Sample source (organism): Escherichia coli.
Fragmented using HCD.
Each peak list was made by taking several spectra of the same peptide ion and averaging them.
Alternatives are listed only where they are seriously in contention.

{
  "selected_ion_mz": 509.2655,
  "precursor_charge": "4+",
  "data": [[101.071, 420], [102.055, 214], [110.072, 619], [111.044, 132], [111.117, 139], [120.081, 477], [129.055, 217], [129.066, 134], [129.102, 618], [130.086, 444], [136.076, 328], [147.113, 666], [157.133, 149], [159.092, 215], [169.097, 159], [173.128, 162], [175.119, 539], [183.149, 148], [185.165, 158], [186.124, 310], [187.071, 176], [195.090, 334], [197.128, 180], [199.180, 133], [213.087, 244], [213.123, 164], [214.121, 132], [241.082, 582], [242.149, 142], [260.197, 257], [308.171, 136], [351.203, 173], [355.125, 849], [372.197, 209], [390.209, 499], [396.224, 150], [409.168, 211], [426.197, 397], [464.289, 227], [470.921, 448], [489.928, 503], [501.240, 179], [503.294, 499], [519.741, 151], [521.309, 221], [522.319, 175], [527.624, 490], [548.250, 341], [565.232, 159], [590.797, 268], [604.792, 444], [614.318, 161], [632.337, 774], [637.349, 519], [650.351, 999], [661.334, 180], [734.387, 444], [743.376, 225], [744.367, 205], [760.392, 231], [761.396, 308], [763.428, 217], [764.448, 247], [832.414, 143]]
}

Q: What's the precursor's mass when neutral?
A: Computed: 2033.033 Da. Method: (m/z − 1.00728) × 4.

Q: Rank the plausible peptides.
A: E[Glu->pyro-Glu]ENVIGHYITDRDHIIK
Match probability: 99%
Other possibilities: nothing close

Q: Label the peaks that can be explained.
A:
147.113  y1 +K
260.197  y2 +I
637.349  y10++
470.921  y11+++ +H
734.387  y12++ +G
489.928  y12+++
527.624  y13+++ +I
241.082  b2 +E[Glu->pyro-Glu]E
355.125  b3 +N
129.102  y1-H2O
130.086  y1-NH3
764.448  y6-NH3
213.087  a2
308.171  internal IGH
102.055  E immonium
110.072  H immonium
136.076  Y immonium

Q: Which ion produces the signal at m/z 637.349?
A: The m/z 637.349 peak is y10++, meaning the last 10 residues (YITDRDHIIK), charge 2+.

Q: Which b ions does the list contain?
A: b2 and b3.

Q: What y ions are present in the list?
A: y1, y2, y10, y11, y12 and y13.

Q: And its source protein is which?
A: Oxidoreductase YdhF (ydhF, P76187), residues 92 to 108.